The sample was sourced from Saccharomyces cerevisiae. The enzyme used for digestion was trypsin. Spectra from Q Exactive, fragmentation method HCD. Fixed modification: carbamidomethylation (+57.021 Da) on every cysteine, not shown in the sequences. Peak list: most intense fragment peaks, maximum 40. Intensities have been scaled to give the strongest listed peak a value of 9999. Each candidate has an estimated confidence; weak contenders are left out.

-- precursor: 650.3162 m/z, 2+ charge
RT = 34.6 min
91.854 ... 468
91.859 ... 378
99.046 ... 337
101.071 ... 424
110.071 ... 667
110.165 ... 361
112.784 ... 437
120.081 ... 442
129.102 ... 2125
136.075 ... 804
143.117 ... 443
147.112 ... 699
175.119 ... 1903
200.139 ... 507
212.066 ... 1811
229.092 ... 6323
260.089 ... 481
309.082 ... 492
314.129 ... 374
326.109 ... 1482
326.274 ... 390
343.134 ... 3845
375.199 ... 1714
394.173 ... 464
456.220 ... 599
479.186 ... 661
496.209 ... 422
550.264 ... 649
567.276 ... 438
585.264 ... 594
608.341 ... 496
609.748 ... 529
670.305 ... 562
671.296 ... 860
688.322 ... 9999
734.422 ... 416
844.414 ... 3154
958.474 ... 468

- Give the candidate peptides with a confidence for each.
  NNNIGVPTDNNK [0.99]

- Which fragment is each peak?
  147.112 (y1), 375.199 (y3), 688.322 (y6), 844.414 (y8), 229.092 (b2), 343.134 (b3), 456.220 (b4), 129.102 (y1-H2O), 670.305 (y6-H2O), 671.296 (y6-NH3), 212.066 (b2-NH3), 326.109 (b3-NH3), 496.209 (b5-NH3)